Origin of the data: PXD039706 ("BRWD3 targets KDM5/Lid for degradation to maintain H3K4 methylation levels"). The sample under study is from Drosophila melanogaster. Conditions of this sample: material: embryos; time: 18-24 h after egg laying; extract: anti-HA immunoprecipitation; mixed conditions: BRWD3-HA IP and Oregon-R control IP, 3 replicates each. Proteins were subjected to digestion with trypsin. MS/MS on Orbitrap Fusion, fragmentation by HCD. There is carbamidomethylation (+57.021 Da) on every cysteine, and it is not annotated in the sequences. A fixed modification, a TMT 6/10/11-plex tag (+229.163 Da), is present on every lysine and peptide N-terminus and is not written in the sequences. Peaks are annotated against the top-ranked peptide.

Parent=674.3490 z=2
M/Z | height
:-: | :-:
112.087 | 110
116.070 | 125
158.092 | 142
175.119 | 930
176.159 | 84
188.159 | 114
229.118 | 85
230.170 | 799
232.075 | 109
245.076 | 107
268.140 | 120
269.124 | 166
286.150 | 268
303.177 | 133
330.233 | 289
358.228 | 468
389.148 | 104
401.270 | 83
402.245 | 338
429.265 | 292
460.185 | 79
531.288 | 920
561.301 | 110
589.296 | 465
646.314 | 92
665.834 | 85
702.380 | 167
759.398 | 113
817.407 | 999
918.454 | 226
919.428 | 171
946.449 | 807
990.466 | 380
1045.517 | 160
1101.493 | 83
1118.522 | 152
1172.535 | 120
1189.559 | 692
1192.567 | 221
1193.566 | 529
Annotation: y1 at 175.119; y2 at 303.177; y3 at 402.245; y4 at 531.288; y5 at 646.314; y6 at 759.398; y7 at 919.428; y8 at 990.466; b1 at 358.228; b2 at 429.265; b3 at 589.296; b4 at 702.380; b5 at 817.407; b6 at 946.449; b7 at 1045.517; y1-NH3 at 158.092; y2-NH3 at 286.150; a1 at 330.233; a2 at 401.270; a3 at 561.301; a6 at 918.454; precursor-NH3^2 at 665.834; int(LD) at 229.118; int(AC) at 232.075; int(DE) at 245.076; int(CLD) at 389.148; int(ACLD) at 460.185; R-NH3 immonium at 112.087; cleaved tag at 230.170
Rank 1: QACLDEVQR
Confidence in the match: 99%
PTMs: only the fixed ones | Monoisotopic mass: 1346.6815 Da | Backbone bonds with an ion: 8 of 8 | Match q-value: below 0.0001 | Protein match: Anillin (scra, Q9V4P1) | Protein's organism: Drosophila melanogaster | Neutral mass: 1346.683 Da